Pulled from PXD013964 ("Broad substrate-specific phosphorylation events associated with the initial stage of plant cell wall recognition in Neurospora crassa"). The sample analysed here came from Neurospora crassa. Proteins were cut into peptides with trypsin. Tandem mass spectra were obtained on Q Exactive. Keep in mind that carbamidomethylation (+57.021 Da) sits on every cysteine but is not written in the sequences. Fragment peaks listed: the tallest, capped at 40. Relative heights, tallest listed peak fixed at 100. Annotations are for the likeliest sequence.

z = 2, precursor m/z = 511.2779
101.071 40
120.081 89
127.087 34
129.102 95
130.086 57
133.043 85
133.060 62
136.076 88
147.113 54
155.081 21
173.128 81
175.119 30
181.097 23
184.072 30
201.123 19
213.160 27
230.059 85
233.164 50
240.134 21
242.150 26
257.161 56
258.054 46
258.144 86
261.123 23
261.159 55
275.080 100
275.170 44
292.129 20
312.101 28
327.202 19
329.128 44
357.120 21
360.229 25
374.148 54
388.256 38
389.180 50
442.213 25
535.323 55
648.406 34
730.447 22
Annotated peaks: 101.07 -> immonium Q; 120.08 -> immonium F; 129.10 -> y1-H2O+; 130.09 -> y1-NH3+; 133.04 -> a1+; 147.11 -> y1+; 213.16 -> internal VL; 233.16 -> internal LF-CO; 242.15 -> internal IQ; 257.16 -> y2-H2O+; 258.05 -> b2-NH3+; 258.14 -> y2-NH3+; 261.16 -> internal LF; 275.08 -> b2+; 275.17 -> y2+; 327.20 -> internal NVL; 357.12 -> b3-NH3+; 360.23 -> internal VLF; 374.15 -> b3+; 388.26 -> y3+; 535.32 -> y4+; 648.41 -> y5+; 730.45 -> y6-NH3+
Putative IDs:
#1 CNVLFIQK (99%)
Chemical formula: C46H76N12O12S
Calculated mass: 1020.5426 Da
Mass error: -1.4 ppm
Share of listed intensity explained: 63%
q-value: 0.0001
Protein match: T-complex protein 1 subunit delta (NCU02839, Q7RV38)
Organism: Neurospora crassa
Measured neutral mass: 1020.541 Da